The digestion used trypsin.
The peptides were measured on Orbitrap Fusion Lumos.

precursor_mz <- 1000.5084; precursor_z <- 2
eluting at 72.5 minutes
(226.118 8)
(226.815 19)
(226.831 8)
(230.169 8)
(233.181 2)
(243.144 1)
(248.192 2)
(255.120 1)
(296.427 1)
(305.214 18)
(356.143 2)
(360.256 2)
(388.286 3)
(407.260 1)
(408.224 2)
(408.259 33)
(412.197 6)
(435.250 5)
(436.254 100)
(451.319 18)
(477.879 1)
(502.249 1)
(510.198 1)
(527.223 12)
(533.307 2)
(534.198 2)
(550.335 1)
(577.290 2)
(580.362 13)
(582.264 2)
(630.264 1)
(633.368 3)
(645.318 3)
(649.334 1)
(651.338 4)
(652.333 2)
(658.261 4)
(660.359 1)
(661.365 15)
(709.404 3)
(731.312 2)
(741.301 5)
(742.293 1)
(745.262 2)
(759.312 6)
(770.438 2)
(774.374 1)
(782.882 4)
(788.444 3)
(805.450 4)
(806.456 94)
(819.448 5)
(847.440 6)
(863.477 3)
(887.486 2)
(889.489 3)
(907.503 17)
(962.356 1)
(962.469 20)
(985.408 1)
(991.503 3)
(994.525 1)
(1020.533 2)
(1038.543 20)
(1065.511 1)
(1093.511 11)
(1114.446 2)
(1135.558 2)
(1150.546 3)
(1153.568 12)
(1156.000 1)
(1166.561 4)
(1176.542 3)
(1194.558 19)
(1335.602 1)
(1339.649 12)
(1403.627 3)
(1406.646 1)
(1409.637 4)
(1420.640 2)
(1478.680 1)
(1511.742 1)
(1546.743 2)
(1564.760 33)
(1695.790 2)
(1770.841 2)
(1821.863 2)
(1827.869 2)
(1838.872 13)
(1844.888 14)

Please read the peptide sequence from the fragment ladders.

From precursor m/z 1000.5084 and charge 2+, the neutral mass comes to 1999.002 Da.

For the y series, read from the C-terminus and start from water plus a proton (19.018):
y1 451.319: +432.301 = K(+304.21)
y2 580.362: +129.043 = E
y3 709.404: +129.042 = E
y4 806.456: +97.052 = P
y5 907.503: +101.047 = T
y6 1038.543: +131.040 = M
y7 1153.568: +115.025 = D
y8 1339.649: +186.081 = W
y10 1564.760: +225.111 = possibly P + Q
Beyond the last y ion, up to the whole peptide (MH+): 435.25 = M with the terminal +304.21

b-ion ladder, read starting at the N-terminus, from a single proton (1.007):
b1 436.254: +435.247 = M with the terminal +304.21
b2 533.307: +97.053 = P
b3 661.365: +128.058 = Q
b4 847.440: +186.075 = W
b5 962.469: +115.029 = D
b6 1093.511: +131.042 = M
b7 1194.558: +101.047 = T

matched_peptide = (+304.21)-MPQWDMTPEEK(+304.21); calculated_mass = 1999.004 Da.

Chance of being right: 99%
Fragment assignments: 226.118 internal PQ; 305.214 intact tag; 356.143 internal PEE; 408.259 a1; 412.197 internal PQW; 436.254 b1; 451.319 y1; 527.223 internal PQWD; 533.307 b2; 534.198 internal WDMT; 577.290 y7++; 580.362 y2; 633.368 a3; 658.261 internal PQWDM; 661.365 b3; 709.404 y3; 759.312 internal PQWDMT; 774.374 y10-NH3++; 782.882 y10++; 788.444 y4-H2O; 806.456 y4; 819.448 a4; 847.440 b4; 889.489 y5-H2O; 907.503 y5; 962.469 b5; 991.503 precursor-H2O++; 1020.533 y6-H2O; 1038.543 y6; 1065.511 a6; 1093.511 b6; 1135.558 y7-H2O; 1153.568 y7; 1166.561 a7; 1176.542 b7-H2O; 1194.558 b7; 1339.649 y8; 1403.627 b9-NH3; 1546.743 y10-H2O; 1564.760 y10